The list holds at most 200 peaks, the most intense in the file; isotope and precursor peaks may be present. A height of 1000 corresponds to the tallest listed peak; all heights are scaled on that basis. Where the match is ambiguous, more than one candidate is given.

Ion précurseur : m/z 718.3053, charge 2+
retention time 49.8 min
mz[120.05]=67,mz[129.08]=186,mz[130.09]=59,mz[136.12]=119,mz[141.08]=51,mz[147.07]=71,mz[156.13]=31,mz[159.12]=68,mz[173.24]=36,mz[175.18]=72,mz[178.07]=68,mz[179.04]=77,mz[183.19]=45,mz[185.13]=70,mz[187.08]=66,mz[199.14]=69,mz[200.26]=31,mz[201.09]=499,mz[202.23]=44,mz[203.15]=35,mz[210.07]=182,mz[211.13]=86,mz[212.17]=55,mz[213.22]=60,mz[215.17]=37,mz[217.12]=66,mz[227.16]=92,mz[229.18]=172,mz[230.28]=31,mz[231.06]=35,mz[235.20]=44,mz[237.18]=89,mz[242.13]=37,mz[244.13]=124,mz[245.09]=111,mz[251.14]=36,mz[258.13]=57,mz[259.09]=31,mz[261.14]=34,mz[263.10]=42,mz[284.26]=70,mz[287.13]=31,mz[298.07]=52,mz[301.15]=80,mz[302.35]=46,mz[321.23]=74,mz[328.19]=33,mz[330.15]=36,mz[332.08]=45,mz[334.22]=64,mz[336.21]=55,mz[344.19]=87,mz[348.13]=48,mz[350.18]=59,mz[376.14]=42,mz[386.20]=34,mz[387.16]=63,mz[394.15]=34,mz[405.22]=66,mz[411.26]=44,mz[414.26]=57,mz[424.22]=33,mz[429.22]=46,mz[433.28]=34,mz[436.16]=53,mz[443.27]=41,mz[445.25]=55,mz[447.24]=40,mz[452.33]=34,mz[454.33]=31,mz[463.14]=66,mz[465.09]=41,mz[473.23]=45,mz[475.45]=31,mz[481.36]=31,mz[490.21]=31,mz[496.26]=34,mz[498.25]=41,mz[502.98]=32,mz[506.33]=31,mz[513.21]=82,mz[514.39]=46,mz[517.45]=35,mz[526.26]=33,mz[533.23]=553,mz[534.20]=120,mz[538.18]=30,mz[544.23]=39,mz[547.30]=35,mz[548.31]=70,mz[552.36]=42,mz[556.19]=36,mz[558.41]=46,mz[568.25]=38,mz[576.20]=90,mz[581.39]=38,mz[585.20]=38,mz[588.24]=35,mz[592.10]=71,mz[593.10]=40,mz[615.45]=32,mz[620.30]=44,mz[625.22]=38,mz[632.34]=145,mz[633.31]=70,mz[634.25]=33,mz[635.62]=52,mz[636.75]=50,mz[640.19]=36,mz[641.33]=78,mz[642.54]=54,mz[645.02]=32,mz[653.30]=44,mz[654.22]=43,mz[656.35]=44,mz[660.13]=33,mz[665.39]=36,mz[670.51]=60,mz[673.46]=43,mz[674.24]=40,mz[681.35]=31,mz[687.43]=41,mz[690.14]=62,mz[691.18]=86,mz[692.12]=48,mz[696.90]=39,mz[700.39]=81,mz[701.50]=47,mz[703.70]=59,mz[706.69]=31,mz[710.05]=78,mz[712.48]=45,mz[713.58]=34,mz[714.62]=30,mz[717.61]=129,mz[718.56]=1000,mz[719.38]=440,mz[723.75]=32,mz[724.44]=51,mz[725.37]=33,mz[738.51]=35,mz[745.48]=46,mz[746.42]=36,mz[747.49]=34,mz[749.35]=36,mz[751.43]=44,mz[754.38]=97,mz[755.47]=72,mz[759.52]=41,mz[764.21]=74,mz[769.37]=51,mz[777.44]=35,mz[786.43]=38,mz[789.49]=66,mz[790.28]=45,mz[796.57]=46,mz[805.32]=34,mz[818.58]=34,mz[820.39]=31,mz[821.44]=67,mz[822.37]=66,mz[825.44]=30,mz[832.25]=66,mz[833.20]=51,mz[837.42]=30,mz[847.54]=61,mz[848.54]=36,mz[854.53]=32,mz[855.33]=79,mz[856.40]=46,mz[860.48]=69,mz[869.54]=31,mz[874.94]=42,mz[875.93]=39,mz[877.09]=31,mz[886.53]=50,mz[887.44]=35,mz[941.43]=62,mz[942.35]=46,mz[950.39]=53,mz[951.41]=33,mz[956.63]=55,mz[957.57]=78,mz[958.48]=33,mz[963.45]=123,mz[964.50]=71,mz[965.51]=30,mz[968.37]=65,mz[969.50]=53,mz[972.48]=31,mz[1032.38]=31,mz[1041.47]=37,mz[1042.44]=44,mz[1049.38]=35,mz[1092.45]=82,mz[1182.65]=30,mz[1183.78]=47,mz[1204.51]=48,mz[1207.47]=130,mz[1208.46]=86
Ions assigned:
mz,ion
147.07,y1 +K
321.23,y3 +AC
436.16,y4 +D
533.23,y5 +P
632.34,y6 +V
745.48,y7 +I
860.48,y8 +D
963.45,y9 +C
1092.45,y10 +E
1207.47,y11 +D
229.18,b2 +DI
344.19,b3 +D
473.23,b4 +E
576.20,b5 +C
691.18,b6 +D
129.08,y1-H2O
201.09,a2
445.25,a4
534.20,y5 isotope
633.31,y6 isotope
692.12,b6 isotope
964.50,y9 isotope
1208.46,y11 isotope
Ranking:
#1 DIDECDIVPDACK, almost certain, 99%
Modifications: none; Molecular formula: C58H94N14O24S2; Intensity explained: 23%; Bond coverage: 10 of 12; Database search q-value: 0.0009; Protein: EGF-containing fibulin-like extracellular matrix protein 1 (EFEMP1, Q12805); Location: 44-56; Neutral mass: 1434.596 Da

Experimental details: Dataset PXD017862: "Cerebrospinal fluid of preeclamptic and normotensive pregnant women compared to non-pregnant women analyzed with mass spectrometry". In terms of species, the sample is from Homo sapiens. Recorded for this sample: material: cerebrospinal fluid. Digested with trypsin. Acquisition: HCD on Orbitrap Fusion Lumos. Fragment tolerance: 0.5 m/z.